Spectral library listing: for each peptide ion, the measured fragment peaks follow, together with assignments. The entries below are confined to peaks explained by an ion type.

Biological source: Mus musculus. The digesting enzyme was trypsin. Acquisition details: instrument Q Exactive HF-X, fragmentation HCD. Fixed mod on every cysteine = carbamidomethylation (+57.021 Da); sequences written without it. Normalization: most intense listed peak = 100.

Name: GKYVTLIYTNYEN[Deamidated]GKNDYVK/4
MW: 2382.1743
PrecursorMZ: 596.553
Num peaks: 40
102.0554 6 Imm-E
129.1024 30 y1-H2O
130.0865 9 y1-NH3
136.0759 100 Imm-Y
147.1131 23 y1
186.1237 11 b2
187.1444 7 TL-CO internal
215.1394 7 TL internal
216.0981 16 TN internal
237.1236 12 YT-CO internal
246.1811 7 y2
250.1189 10 NY-CO internal
265.1187 10 YT internal
278.1138 7 NY internal
361.1510 7 YTN-H2O internal
379.1612 13 YTN internal
409.2451 9 y3
412.2210 8 y7^2
448.2571 7 b4
469.7303 6 y8^2
525.2491 5 y9-H2O^2
549.3041 10 b5
615.7860 17 y10^2
634.3920 7 a6
638.3113 7 y5
644.3765 16 b6-H2O
662.3876 46 b6
672.8081 24 y11^2
714.3223 5 y12-H2O^2
714.8212 7 y12-NH3^2
723.3318 37 y12^2
757.4570 6 b7-H2O
775.4731 21 b7
795.8613 13 y13-H2O^2
804.8631 32 y13^2
823.4318 15 y7
938.4585 28 y8
1049.4912 5 y9-H2O
1067.5016 15 y9
1230.5736 7 y10
Assignment confidence: secure, 99%